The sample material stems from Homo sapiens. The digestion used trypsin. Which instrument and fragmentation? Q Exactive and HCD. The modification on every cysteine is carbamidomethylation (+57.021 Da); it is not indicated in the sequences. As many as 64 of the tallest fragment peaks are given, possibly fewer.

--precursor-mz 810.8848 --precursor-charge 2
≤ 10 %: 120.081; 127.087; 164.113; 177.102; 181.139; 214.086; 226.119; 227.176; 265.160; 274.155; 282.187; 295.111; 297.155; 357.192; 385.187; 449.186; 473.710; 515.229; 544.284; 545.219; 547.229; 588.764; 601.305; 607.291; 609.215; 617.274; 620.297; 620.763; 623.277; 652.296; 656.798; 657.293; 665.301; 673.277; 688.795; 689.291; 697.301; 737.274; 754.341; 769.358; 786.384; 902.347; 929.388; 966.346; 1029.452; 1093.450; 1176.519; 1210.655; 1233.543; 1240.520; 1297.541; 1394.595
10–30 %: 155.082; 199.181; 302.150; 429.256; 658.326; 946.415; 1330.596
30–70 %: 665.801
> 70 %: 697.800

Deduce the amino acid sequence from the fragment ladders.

The precursor is at m/z 810.8848, its charge is 2+, and its neutral mass is 1619.755 Da.

y series | from C-terminus | start H2O + H+ (19.018):
y1 181.139: +162.121 = R(+6.02)
y2 282.187: +101.048 = T
y3 429.256: +147.069 = F
y4 544.284: +115.028 = D
y5 601.305: +57.021 = G
y6 658.326: +57.021 = G
y7 786.384: +128.058 = Q
y8 946.415: +160.031 = C(+57.02)
y9 1093.450: +147.035 = M(+15.99)
y10 1240.520: +147.070 = F
y11 1297.541: +57.021 = G
y12 1394.595: +97.054 = P
From the last y ion up to MH+: 226.17 = possibly L/I + L/I

Reading, N- to C-terminus: <226.17>PGFM[Oxidation]CQGGDFTR[Label:13C(6)] (unresolved stretches are given as masses).

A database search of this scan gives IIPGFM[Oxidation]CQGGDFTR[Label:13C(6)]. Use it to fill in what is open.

II accounts for the 226.17 gap (calc. 226.168).
Its calculated mass is 1619.753 Da, and the precursor gives 1619.755.

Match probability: 99%
Identified fragments:
| m/z | ion |
|---|---|
| 697.80 | y12++ |
| 665.80 | y12-CH4SO++ |
| 199.18 | a2 |
| 946.42 | y8 |
| 658.33 | y6 |
| 155.08 | PG internal |
| 429.26 | y3 |
| 1330.60 | y12-CH4SO |
| 302.15 | PGF internal |
| 1394.60 | y12 |
| 786.38 | y7 |
| 1029.45 | y9-CH4SO |
| 120.08 | Imm-F |
| 181.14 | y1 |
| 449.19 | PGFM[Oxidation] internal |
| 1233.54 | y11-CH4SO |
| 1297.54 | y11 |
| 227.18 | b2 |
| 1093.45 | y9 |
| 689.29 | y12-NH3++ |
| 601.31 | y5 |
| 282.19 | y2 |
| 547.23 | y9++ |
| 1176.52 | y10-CH4SO |
| 769.36 | y7-NH3 |
| 127.09 | PG-CO internal |
| 620.76 | y10++ |
| 688.80 | y12-H2O++ |
| 588.76 | y10-CH4SO++ |
| 1240.52 | y10 |
| 929.39 | y8-NH3 |
| 737.27 | PGFM[Oxidation]CQ internal |
| 544.28 | y4 |
| 265.16 | y2-NH3 |
| 754.34 | y13++ |
| 609.22 | PGFM[Oxidation]C internal |
| 295.11 | FM[Oxidation] internal |
| 473.71 | y8++ |
| 515.23 | y9-CH4SO++ |
| 164.11 | y1-NH3 |